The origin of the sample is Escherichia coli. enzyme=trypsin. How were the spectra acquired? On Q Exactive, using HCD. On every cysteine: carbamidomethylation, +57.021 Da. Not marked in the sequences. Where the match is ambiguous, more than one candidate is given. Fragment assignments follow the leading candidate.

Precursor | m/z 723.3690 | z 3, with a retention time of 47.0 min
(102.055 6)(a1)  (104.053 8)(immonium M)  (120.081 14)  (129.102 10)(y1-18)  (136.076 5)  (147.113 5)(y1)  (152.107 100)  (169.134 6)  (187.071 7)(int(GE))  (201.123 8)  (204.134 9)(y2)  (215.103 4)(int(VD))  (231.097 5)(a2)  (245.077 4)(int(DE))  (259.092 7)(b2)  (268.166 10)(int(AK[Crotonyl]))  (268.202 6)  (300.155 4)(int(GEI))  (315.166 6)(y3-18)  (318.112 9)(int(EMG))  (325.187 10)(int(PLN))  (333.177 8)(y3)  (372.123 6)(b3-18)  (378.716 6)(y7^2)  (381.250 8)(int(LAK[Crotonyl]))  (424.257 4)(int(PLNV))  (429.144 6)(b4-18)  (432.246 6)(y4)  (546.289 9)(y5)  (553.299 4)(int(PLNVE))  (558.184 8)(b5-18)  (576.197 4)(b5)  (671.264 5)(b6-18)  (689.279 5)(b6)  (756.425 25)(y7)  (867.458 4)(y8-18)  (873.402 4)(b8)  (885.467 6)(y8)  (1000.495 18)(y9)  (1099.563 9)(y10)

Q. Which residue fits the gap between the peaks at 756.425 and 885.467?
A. The step is 129.042; glutamate (E) has residue mass 129.043 and matches it.

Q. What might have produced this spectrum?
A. EEMGEILAK[Crotonyl]VDEPLNVEGK
Conf.: 0.90
Other candidates: none

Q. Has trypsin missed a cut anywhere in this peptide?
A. None were missed.

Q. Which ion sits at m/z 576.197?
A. The peak at m/z 576.197 comes from b5, that is, the first 5 residues (EEMGE), charge 1+.